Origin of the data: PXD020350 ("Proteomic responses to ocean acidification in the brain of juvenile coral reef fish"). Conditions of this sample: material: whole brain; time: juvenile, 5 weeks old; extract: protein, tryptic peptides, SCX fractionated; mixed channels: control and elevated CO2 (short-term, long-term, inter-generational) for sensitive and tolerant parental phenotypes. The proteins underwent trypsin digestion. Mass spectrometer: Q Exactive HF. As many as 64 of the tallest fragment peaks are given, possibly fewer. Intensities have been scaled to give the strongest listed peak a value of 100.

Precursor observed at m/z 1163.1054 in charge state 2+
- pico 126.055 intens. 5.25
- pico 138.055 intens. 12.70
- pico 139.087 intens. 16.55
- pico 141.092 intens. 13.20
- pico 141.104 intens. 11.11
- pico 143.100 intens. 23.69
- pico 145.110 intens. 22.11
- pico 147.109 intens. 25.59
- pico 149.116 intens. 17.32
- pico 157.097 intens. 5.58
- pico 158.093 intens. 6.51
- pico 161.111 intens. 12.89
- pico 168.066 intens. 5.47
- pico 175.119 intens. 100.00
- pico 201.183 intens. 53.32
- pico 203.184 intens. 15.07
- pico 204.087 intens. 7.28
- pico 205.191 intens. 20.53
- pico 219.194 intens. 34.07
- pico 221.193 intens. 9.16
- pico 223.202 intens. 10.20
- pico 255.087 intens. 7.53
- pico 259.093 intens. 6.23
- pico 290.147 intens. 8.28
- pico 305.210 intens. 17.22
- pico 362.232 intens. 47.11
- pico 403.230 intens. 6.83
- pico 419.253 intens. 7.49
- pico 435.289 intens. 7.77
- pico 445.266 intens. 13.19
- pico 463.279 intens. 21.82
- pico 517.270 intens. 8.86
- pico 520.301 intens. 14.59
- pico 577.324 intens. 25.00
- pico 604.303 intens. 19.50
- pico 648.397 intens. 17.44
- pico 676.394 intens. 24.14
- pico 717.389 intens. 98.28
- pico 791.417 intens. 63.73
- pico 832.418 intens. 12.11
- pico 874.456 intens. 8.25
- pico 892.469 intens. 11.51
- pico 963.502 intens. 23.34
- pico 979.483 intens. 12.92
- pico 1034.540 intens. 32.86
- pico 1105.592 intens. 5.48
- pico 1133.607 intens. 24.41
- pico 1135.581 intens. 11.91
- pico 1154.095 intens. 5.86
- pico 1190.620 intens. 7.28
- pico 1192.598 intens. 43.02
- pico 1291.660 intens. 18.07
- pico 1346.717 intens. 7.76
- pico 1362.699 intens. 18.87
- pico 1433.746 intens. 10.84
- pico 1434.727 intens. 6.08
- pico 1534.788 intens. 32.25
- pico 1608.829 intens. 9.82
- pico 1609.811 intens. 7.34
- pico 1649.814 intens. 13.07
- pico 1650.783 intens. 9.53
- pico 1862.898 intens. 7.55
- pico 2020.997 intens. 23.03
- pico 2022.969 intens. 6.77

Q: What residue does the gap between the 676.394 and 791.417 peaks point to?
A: gap=115.023; residue=aspartate (D); residue mass=115.027

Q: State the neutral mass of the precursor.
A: The expression (m/z − 1.00728) × 2 evaluates to 2324.196 Da.

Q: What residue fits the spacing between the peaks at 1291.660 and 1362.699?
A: The distance between the peaks is 71.039, which fits the residue mass of alanine (A), 71.037.

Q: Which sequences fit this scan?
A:
1) [iTRAQ8plex]-GTGGVDTAAVGGVFDISNLDR: very strong

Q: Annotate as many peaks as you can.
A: 157.097 (int. GV), 158.093 (y1-NH3), 175.119 (y1), 290.147 (y2), 305.210 (whole tag), 362.232 (b1), 403.230 (y3), 435.289 (a2), 445.266 (b2-H2O), 463.279 (b2), 517.270 (y4), 520.301 (b3), 577.324 (b4), 604.303 (y5), 648.397 (a5), 676.394 (b5), 717.389 (y6), 791.417 (b6), 832.418 (y7), 874.456 (b7-H2O), 892.469 (b7), 963.502 (b8), 979.483 (y8), 1034.540 (b9), 1133.607 (b10), 1135.581 (y10), 1154.095 (prec-H2O^2+), 1190.620 (b11), 1192.598 (y11), 1291.660 (y12), 1346.717 (b13), 1362.699 (y13), 1433.746 (y14), 1534.788 (y15), 1608.829 (b15), 1649.814 (y16), 1862.898 (y19)

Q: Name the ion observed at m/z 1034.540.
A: You are looking at b9 at m/z 1034.540, which corresponds to the first 9 residues (GTGGVDTAA), charge 1+.

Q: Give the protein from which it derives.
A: Creatine kinase U-type, mitochondrial (A0A3Q1FIJ3), residues 353 to 373.

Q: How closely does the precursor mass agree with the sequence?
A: Theoretical m/z = 1163.1030, thus error = +2.0 ppm.